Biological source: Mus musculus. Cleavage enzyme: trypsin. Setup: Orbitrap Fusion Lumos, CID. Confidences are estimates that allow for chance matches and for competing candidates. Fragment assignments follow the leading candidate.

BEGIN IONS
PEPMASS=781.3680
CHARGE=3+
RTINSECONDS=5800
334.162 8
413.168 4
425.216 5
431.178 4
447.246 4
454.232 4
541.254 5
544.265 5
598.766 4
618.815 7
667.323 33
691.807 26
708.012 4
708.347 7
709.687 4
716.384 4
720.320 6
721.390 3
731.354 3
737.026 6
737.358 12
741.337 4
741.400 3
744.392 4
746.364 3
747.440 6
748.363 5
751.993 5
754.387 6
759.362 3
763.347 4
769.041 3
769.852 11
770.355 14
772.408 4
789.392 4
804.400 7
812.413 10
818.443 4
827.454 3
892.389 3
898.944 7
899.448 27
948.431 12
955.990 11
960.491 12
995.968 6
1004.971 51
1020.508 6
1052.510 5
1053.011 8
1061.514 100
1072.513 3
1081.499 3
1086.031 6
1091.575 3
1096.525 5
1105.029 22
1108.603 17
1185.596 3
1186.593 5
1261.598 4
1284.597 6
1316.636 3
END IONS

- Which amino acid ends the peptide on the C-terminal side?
  D = aspartate.

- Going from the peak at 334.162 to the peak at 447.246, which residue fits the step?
  Spacing 113.084 -> leucine or isoleucine (L/I), residue mass 113.084.

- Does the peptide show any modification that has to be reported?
  No, nothing to report.

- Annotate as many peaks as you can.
  334.162: y3, 447.246: y4, 804.400: y7, 960.491: y9, 1261.598: y11, 789.392: b7, 1081.499: b9, 541.254: b9^2, 598.766: b10^2, 691.807: b11^2, 720.320: b12^2, 769.852: b13^2, 948.431: b16^2, 1004.971: b17^2, 1061.514: b18^2, 1105.029: b19^2, 995.968: b17-H2O^2, 1052.510: b18-H2O^2, 1096.525: b19-NH3^2, 770.355: b13^2 13C, 1053.011: b18-H2O^2 13C

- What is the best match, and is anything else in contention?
  1. RYLPDGSYEDWGVDELIISD (99%)

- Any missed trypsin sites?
  missed=1; after R1.

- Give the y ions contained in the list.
  y3, y4, y7, y9 and y11.

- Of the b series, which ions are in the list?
  b7, b9, b10, b11, b12, b13, b16, b17, b18 and b19.